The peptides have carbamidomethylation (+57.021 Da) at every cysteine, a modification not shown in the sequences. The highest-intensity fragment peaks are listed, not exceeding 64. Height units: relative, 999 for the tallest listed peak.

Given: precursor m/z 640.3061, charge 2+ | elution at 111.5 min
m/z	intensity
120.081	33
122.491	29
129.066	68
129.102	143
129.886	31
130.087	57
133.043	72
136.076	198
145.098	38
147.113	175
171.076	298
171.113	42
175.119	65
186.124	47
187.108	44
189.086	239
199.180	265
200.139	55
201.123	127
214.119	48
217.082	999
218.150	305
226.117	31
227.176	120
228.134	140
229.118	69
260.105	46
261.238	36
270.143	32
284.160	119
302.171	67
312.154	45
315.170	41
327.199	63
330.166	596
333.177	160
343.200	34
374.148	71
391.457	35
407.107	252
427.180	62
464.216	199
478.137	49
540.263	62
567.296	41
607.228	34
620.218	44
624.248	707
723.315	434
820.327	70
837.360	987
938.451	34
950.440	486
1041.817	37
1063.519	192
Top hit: TDLLNVCMDAK - 70% or TDLLNVCMN(deam)AK - 20%
More than one peptide fits the precursor and some of the fragments.
Measured neutral mass: 1278.598 Da
Peak assignments (best match): 129.102 -> y1-H2O, 130.087 -> y1-NH3, 133.043 -> Imm-C(cam), 147.113 -> y1, 186.124 -> int. NV-CO, 189.086 -> a2, 199.180 -> int. LL-CO, 200.139 -> y2-H2O, 201.123 -> y2-NH3, 214.119 -> int. NV, 217.082 -> b2, 218.150 -> y2, 227.176 -> int. LL, 228.134 -> int. LN, 229.118 -> int. DL, 260.105 -> int. VC, 302.171 -> a3, 312.154 -> b3-H2O, 327.199 -> int. LNV, 330.166 -> b3, 333.177 -> y3, 374.148 -> int. NVC, 407.107 -> int. CMD, 464.216 -> y4, 540.263 -> b5-NH3, 624.248 -> y5, 723.315 -> y6, 820.327 -> y7-NH3, 837.360 -> y7, 950.440 -> y8, 1063.519 -> y9

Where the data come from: The sample was taken from Homo sapiens. Conditions of this sample: material: omental adipose tissue; method: label-free, Q Exactive. For digestion, trypsin was used. Note that fragmentation was by HCD.